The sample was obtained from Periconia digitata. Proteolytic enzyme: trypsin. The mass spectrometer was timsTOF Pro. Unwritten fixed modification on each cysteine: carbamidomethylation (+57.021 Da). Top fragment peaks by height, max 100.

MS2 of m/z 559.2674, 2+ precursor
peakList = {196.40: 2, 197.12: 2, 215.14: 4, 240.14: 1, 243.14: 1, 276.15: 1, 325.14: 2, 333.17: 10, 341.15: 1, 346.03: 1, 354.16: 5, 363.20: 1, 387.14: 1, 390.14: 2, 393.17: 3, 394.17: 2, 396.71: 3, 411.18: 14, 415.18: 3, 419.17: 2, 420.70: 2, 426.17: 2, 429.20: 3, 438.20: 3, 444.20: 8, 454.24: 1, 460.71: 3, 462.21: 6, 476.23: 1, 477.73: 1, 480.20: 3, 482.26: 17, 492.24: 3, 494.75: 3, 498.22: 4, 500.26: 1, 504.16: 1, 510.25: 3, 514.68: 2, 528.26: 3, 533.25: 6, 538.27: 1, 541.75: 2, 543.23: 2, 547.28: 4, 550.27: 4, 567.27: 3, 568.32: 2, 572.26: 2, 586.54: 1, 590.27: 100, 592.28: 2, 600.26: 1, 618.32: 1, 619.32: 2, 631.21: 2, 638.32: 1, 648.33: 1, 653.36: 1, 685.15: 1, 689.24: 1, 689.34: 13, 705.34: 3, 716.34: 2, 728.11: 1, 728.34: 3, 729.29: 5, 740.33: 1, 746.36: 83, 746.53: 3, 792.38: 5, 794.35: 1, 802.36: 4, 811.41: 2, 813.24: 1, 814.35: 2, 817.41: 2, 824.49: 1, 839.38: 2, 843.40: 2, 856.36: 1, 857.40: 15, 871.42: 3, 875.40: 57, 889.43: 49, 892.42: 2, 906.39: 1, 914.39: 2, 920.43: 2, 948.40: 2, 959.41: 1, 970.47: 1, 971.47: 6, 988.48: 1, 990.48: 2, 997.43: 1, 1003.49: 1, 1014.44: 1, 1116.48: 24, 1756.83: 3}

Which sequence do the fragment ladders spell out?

A precursor at m/z 559.2674 with charge 2+ means a neutral mass of 1116.520 Da.

Reading the y ions from the C-terminus, with water plus a proton (19.018) as the start:
y2 276.15: +257.13 = possibly A + W, or E + K, or R + T
y3 333.17: +57.02 = G
y4 462.21: +129.04 = E
y5 533.25: +71.04 = A
y6 590.27: +57.02 = G
y7 689.34: +99.07 = V
y8 746.36: +57.02 = G
y9 875.40: +129.04 = E
y10 988.48: +113.08 = L/I
Remainder from the last y ion to MH+: 129.05 = E

b series from the N-terminal end, starting value H+ (1.007):
b ion 429.20: +428.19 = a stretch that the mass alone does not identify
b ion 528.26: +99.06 = V

From these steps alone: ELEGVGAEG<gap 257.13>. Any L could be I.

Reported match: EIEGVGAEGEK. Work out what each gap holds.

EK weighs 257.138, for the gap of 257.13.
Calculated mass 1116.530 Da; observed 1116.520 Da.

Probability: 99%
Fragment annotation: 215.14: a2; 276.15: y2; 333.17: y3; 354.16: b3-H2O; 411.18: b4-H2O; 429.20: b4; 438.20: y9++; 444.20: y4-H2O; 462.21: y4; 494.75: y10++; 510.25: b5-H2O; 528.26: b5; 533.25: y5; 550.27: prec-H2O++; 567.27: b6-H2O; 572.26: y6-H2O; 590.27: y6; 638.32: b7-H2O; 689.34: y7; 728.34: y8-H2O; 746.36: y8; 857.40: y9-H2O; 875.40: y9; 970.47: y10-H2O; 971.47: y10-NH3; 988.48: y10